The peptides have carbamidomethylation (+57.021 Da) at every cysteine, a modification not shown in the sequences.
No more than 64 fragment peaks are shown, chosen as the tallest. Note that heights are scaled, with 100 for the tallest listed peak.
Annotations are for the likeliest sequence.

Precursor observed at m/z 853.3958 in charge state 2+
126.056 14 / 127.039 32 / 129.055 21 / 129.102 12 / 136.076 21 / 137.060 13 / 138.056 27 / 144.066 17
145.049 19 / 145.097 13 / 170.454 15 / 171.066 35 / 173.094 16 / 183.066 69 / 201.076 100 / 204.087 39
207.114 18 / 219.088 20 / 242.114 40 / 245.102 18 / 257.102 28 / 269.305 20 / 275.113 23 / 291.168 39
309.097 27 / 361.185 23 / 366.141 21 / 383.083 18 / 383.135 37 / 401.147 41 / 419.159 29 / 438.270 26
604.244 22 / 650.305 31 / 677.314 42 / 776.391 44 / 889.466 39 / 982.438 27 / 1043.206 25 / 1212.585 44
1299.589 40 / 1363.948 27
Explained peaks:
291.168  y3
677.314  y6
776.391  y7
889.466  y8
1212.585  y10
1299.589  y11
650.305  y11 2+
173.094  b2
129.102  y1-H2O
242.114  b3-H2O
145.097  a2
136.076  imm Y
Likeliest peptide: ATSFSYCLVDRDSGK - 0.99
Molecular formula: C72H112N20O26S
Calculated mass: 1704.7777 Da
Precursor mass error: -0.4 ppm
Intensity explained: 31%
Backbone bonds with an ion: 7 of 14
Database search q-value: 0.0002
Precursor neutral mass: 1704.777 Da
Order not fixed by the main ion series: A1-T2, S3-F4, Y6-C7, D10-D12, S13-K15

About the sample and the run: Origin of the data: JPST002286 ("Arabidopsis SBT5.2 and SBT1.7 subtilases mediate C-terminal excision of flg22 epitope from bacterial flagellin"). The study sought Arabidopsis apoplastic proteases that cleave bacterial flagellin at the C-terminus of the flg22 epitope. Proteins secreted into submerged culture medium were separated by native two-dimensional electrophoresis, active gel pieces were found with a fluorescence-quenching substrate and identified by in-gel digestion proteomics. Flagellin digests made with medium from wild-type and subtilase mutant plants were compared, and the leaf apoplast proteome was compared with the submerged culture medium proteome. Sample details: organism: Arabidopsis thaliana; strain: Columbia; material: submerged culture medium; genotype: wild type; medium: B5 liquid medium with 1% sucrose; extract: Lys-C/trypsin digest. The digesting enzyme was trypsin. The peptide ions were fragmented by HCD; the mass spectrometer was Q Exactive.